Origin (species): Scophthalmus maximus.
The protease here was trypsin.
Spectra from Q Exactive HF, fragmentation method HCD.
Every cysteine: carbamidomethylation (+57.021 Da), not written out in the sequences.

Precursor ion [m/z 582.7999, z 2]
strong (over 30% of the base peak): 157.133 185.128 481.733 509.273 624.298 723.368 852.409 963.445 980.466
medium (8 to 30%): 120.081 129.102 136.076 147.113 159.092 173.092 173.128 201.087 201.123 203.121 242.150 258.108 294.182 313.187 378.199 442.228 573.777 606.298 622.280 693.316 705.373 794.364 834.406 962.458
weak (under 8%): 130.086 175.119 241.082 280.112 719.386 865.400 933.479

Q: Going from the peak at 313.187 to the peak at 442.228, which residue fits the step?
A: The observed gap, 129.041, agrees with the residue mass of glutamate (E), 129.043.

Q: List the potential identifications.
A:
#1 ALQEVDGGTFK (prob. 0.99)

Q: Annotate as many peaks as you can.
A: 147.113: y1, 294.182: y2, 509.273: y5, 624.298: y6, 723.368: y7, 852.409: y8, 980.466: y9, 185.128: b2, 313.187: b3, 442.228: b4, 129.102: y1-H2O, 130.086: y1-NH3, 378.199: y3-NH3, 834.406: y8-H2O, 962.458: y9-H2O, 963.445: y9-NH3, 481.733: y9-H2O^2+, 157.133: a2, 242.150: LQ internal, 258.108: QE internal, 120.081: immonium F

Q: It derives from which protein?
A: Oxygen-dependent coproporphyrinogen-III oxidase, mitochondrial (cpox, A0A8D2ZP94), residues 165 to 175; number of other genes with the same peptide: 2.

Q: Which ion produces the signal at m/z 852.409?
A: m/z 852.409 is assigned as y8, that is, the last 8 residues (EVDGGTFK), charge 1+.

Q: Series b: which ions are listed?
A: b2, b3 and b4.

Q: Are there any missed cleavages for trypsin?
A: No missed sites.